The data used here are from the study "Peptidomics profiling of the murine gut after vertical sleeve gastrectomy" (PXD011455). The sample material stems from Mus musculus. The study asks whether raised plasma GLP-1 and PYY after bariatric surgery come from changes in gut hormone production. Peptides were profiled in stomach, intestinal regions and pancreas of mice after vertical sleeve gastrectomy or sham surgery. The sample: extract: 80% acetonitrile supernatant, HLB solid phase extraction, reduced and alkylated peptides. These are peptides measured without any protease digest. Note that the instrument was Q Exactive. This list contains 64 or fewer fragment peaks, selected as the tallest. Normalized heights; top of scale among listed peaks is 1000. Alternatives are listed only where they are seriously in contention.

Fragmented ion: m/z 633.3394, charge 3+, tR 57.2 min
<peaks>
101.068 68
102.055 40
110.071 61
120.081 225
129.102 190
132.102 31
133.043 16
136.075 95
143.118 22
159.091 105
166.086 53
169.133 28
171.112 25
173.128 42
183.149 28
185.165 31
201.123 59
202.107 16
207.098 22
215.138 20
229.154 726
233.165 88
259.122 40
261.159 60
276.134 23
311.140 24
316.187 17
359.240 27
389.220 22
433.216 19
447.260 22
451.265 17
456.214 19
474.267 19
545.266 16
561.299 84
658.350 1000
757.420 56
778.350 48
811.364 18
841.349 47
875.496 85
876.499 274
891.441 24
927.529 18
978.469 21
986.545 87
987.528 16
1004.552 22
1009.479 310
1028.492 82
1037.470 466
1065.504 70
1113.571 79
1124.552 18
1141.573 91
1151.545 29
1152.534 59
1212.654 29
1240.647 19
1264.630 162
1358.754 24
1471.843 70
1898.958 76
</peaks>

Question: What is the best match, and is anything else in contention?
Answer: LKNWGEGWGLVPSDRAL - fairly high

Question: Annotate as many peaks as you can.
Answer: imm E at 102.055; y1 at 132.102; imm W at 159.091; y3 at 359.240; y4 at 474.267; y5 at 561.299; y6 at 658.350; y7 at 757.420; y9 at 927.529; b9 at 1028.492; b10-NH3 at 1124.552; b10 at 1141.573; a11 at 1212.654; b11 at 1240.647

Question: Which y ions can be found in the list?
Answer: y1, y3, y4, y5, y6, y7 and y9.

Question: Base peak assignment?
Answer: That's y6 at m/z 658.350, in other words the last 6 residues (PSDRAL), charge 1+.